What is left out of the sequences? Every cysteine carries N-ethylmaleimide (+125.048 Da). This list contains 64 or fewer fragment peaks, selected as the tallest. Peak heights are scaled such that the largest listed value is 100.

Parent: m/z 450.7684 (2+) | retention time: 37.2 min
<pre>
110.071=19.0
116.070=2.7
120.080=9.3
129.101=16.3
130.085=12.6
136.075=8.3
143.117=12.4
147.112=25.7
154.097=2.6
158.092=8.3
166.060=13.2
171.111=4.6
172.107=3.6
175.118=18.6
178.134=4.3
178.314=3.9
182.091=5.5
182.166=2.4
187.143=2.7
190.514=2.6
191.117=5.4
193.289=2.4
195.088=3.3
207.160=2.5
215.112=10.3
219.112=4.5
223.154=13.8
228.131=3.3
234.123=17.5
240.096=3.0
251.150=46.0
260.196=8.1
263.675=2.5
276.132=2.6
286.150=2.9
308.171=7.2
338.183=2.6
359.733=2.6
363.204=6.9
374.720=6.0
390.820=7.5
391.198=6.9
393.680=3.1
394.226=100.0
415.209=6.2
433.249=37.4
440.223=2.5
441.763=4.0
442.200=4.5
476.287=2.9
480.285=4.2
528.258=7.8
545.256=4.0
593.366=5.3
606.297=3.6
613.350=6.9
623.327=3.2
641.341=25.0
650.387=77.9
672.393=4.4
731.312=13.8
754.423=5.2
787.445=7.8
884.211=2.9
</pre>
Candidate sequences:
- LHGLGYIK, probability 99%
Modified residues: none
Chemical formula: C43H69N11O10
Bonds covered: 6 of 7
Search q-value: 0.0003
Measured neutral mass: 899.522 Da
Order not fixed by the main ion series: G5-Y6
Peak annotations: immonium H (110.071); y1-H2O (129.101); y1-NH3 (130.085); immonium Y (136.075); int GL-CO (143.117); y1 (147.112); int GL (171.111); int HG (195.088); a2 (223.154); b2 (251.150); y2 (260.196); b3 (308.171); int GLGY (391.198); y7(2+) (394.226); prec-H2O(2+) (441.763); y4 (480.285); y5 (593.366); b6-H2O (623.327); b6 (641.341); y6 (650.387); b7 (754.423); y7 (787.445)

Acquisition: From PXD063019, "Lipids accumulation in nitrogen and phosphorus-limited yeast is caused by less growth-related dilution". Organisms in this study: Yarrowia lipolytica and Rhodotorula toruloides. The sample: strain: IFO0880; material: cells; method: label-free data-dependent acquisition, Orbitrap Fusion Lumos. The proteins underwent trypsin digestion. Fragmentation mode: HCD.